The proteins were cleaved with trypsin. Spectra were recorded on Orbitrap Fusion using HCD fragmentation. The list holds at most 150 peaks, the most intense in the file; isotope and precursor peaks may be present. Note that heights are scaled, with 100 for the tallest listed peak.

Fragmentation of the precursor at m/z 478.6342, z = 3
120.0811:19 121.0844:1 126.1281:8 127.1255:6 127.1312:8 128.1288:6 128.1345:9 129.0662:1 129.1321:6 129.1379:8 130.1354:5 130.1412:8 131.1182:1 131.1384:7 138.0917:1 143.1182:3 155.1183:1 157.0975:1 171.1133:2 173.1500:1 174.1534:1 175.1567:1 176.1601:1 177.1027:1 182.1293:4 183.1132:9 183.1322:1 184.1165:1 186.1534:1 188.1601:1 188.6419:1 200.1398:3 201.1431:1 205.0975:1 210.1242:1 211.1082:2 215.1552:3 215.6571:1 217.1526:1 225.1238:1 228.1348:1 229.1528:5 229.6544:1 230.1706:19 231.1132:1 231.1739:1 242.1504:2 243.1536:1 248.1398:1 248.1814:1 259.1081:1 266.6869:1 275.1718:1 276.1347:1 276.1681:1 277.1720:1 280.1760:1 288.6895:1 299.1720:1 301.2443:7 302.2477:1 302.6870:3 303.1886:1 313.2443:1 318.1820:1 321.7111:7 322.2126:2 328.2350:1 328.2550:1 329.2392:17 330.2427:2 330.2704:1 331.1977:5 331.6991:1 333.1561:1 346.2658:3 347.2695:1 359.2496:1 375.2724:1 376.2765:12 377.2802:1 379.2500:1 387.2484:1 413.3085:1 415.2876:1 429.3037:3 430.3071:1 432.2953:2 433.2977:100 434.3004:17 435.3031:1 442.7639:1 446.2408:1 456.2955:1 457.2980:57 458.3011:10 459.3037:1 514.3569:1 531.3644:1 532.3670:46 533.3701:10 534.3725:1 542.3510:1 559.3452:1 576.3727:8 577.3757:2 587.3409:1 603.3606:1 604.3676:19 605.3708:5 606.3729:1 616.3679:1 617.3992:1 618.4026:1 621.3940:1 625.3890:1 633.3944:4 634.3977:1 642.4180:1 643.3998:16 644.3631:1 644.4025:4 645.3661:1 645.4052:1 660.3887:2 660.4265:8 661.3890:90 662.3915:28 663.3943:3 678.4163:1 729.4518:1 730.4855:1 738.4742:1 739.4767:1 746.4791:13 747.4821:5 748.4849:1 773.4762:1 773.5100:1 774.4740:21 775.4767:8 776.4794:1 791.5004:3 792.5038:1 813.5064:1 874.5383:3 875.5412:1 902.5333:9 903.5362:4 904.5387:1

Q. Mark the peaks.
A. 376.2765 y(1), 188.6419 y(1)²⁺, 433.2977 y(2), 217.1526 y(2)²⁺, 532.3670 y(3), 266.6869 y(3)²⁺, 660.4265 y(4), 773.5100 y(5), 329.2392 b(1), 457.2980 b(2), 604.3676 b(3), 661.3890 b(4), 774.4740 b(5), 902.5333 b(6), 359.2496 y(1)-NH3, 415.2876 y(2)-H2O, 514.3569 y(3)-H2O, 642.4180 y(4)-H2O, 643.3998 y(4)-NH3, 813.5064 y(6)-NH3, 587.3409 b(3)-NH3, 644.3631 b(4)-NH3, 301.2443 a(1), 429.3037 a(2), 576.3727 a(3), 633.3944 a(4), 746.4791 a(5), 874.5383 a(6), 143.1182 internal GL-CO, 157.0975 internal VG, 171.1133 internal GL, 177.1027 internal FG-CO, 200.1398 internal QV-CO, 205.0975 internal FG, 228.1348 internal QV, 242.1504 internal LQ, 248.1398 internal QF-CO, 276.1347 internal QF, 299.1720 internal GLQ, 318.1820 internal FGL, 333.1561 internal QFG, 446.2408 internal QFGL, 120.0811 imm(F), 230.1706 whole tag, 126.1281 reporter ion, 127.1255 reporter ion, 127.1312 reporter ion, 128.1288 reporter ion, 128.1345 reporter ion, 129.1321 reporter ion, 129.1379 reporter ion, 130.1354 reporter ion, 130.1412 reporter ion, 131.1384 reporter ion, 121.0844 imm(F) 13C, 201.1431 internal QV-CO 13C, 231.1739 whole tag 13C, 243.1536 internal LQ 13C, 302.2477 a(1) 13C, 330.2427 b(1) 13C, 377.2802 y(1) 13C, 430.3071 a(2) 13C, 434.3004 y(2) 13C, 435.3031 y(2) 13C2, 458.3011 b(2) 13C, 459.3037 b(2) 13C2, 533.3701 y(3) 13C, 534.3725 y(3) 13C2, 577.3757 a(3) 13C, 605.3708 b(3) 13C, 606.3729 b(3) 13C2, 634.3977 a(4) 13C, 644.4025 y(4)-NH3 13C, 645.3661 b(4)-NH3 13C, 645.4052 y(4)-NH3 13C2, 662.3915 b(4) 13C, 663.3943 b(4) 13C2, 747.4821 a(5) 13C, 748.4849 a(5) 13C2, 775.4767 b(5) 13C, 776.4794 b(5) 13C2, 875.5412 a(6) 13C, 903.5362 b(6) 13C, 904.5387 b(6) 13C2

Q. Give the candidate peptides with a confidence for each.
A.
  (tmt)-VQFGLQVGK(tmt) (confident, 99%)